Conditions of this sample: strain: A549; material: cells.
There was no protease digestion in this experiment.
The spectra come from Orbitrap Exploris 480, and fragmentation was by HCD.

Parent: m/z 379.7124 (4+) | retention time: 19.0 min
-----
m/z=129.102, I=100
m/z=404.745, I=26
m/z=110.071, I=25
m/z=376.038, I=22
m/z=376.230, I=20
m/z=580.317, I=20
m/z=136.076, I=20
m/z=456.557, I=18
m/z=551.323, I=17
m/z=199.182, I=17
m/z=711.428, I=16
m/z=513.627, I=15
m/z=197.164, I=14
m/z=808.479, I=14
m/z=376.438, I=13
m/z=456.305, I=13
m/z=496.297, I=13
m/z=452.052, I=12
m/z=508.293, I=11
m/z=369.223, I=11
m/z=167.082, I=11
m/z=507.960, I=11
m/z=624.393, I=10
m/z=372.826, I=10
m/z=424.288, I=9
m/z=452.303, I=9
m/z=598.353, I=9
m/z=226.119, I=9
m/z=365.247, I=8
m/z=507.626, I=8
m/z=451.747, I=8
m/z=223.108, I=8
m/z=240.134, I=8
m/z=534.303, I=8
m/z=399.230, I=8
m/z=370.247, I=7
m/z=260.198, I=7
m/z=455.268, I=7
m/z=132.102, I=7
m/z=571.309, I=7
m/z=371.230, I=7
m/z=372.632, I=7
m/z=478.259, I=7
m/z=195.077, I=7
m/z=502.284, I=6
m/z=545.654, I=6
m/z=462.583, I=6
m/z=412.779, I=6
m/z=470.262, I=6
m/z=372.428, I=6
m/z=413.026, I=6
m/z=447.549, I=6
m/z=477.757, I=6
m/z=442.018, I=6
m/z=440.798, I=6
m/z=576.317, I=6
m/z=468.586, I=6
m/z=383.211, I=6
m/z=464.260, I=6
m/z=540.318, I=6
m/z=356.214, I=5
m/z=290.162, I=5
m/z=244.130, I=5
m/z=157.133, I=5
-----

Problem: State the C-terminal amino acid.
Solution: Alanine (A)

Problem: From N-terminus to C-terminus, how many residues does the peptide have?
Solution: Number of residues: 13.

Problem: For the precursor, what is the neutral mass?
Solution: Take the m/z, subtract 1.00728, multiply what remains by 4, and you get 1514.820 Da.

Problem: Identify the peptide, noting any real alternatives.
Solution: IDKSYTPSKIRHA
Probability correct: 99%
Lower-ranked matches: n/a

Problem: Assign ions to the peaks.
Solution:
110.071 → Imm-H
136.076 → Imm-Y
356.214 → y6++
383.211 → y3
404.745 → y7++
455.268 → y8++
496.297 → y4
571.309 → y10-H2O++
580.317 → y10++
624.393 → y5
711.428 → y6
808.479 → y7

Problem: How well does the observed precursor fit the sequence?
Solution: Taking 379.7124 as the calculated m/z, the error equals 0.0 ppm.

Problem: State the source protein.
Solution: Sorting nexin-3 (SNX3, O60493, Homo sapiens), residues 150 to 162.

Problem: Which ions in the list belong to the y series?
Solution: y3, y4, y5, y6, y7, y8 and y10.

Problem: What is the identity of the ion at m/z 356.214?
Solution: m/z 356.214 = y6++; the last 6 residues (SKIRHA), charge 2+.